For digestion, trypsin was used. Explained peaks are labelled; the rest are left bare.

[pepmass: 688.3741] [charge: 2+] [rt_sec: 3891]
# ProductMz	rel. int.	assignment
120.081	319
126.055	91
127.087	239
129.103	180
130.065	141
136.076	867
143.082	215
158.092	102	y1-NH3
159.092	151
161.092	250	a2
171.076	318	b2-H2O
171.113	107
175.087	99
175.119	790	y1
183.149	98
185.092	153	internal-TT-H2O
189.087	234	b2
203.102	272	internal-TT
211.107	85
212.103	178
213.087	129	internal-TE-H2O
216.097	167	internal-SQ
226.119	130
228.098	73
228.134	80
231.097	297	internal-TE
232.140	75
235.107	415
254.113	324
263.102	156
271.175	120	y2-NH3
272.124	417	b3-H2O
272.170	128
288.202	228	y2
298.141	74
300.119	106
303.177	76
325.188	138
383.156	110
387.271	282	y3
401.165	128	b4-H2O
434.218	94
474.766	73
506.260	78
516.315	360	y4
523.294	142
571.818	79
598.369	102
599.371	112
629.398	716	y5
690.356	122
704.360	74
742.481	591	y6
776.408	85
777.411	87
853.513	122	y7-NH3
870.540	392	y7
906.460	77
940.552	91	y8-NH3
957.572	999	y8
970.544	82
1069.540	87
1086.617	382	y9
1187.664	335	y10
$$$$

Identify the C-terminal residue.
Arginine, symbol R.

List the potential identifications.
STTESQLLEVIR, very strong, 99%

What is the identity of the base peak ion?
The peak at m/z 957.572 is y8: the last 8 residues (SQLLEVIR), charge 1+.

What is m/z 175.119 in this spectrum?
At m/z 175.119: y1, corresponding to the last residue (R), charge 1+.

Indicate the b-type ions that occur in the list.
b2.

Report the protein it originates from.
C-1-tetrahydrofolate synthase, cytoplasmic (PTSG_09498, F2UL65, Salpingoeca rosetta), residues 74 to 85.